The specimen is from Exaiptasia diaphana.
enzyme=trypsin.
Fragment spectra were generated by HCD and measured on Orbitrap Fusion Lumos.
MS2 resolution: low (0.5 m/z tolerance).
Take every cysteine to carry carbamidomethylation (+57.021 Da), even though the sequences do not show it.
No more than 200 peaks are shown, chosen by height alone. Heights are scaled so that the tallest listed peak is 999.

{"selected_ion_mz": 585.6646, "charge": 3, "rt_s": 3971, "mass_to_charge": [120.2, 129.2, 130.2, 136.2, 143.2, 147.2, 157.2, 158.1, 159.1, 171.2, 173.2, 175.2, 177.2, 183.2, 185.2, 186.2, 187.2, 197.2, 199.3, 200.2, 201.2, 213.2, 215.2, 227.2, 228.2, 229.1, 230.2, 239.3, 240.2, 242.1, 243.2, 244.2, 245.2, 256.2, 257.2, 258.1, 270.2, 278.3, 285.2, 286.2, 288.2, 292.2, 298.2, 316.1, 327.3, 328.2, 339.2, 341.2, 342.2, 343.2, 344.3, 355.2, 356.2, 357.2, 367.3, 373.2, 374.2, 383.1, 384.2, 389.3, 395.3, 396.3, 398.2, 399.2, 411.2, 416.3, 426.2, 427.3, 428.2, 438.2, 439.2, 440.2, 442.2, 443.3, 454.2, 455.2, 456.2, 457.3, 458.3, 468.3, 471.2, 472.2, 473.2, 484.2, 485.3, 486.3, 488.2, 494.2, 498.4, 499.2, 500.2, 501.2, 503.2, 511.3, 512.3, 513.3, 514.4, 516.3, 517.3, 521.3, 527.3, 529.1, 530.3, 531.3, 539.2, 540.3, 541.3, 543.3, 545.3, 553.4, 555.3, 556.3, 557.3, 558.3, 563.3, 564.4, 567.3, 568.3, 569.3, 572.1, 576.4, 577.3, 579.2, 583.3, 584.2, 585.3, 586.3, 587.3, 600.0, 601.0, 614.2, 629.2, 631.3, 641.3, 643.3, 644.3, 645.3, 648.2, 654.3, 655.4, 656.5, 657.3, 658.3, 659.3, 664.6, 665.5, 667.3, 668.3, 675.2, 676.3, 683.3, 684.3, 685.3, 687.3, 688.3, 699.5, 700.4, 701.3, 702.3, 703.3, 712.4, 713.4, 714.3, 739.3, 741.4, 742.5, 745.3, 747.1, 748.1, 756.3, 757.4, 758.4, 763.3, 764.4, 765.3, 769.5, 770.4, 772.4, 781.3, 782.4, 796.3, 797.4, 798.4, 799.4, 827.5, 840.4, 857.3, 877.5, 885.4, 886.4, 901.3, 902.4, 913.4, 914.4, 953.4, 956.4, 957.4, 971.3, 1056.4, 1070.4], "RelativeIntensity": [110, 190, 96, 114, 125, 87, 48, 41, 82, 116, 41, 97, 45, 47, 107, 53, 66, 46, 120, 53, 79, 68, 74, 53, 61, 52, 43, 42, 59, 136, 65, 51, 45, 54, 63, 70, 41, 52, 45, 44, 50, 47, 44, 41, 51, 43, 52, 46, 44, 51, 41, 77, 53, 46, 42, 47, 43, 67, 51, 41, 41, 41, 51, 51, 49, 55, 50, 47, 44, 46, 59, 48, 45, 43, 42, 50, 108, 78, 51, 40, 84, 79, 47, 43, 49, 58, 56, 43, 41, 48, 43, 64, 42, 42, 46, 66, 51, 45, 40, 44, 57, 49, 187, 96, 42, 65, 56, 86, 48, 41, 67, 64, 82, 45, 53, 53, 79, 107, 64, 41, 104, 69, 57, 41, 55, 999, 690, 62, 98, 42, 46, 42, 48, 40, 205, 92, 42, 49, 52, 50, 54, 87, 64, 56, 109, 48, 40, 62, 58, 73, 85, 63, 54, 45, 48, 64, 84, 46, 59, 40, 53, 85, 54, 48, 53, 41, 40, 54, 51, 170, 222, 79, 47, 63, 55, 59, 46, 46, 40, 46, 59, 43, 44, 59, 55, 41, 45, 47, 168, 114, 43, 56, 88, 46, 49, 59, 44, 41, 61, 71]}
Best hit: VAALTTQNAELINQLR, probability 0.99
Mods: none
Chemical formula: C75H131N23O25
Error: +1.9 ppm
Matched intensity: 15%
Protein: Uncharacterized protein (A0A913XKX3)
Measured neutral mass: 1753.972 Da
Residues whose order the peaks leave open: V1-A2
Ions assigned:
175.2  y1
288.2  y2
416.3  y3
530.3  y4
643.3  y5
756.3  y6
885.4  y7
1070.4  y9
600.0  y10^2
757.4  y13^2
171.2  b2
242.1  b3
355.2  b4
456.2  b5
799.4  b8
143.2  a2
644.3  y5 M+1
886.4  y7 M+1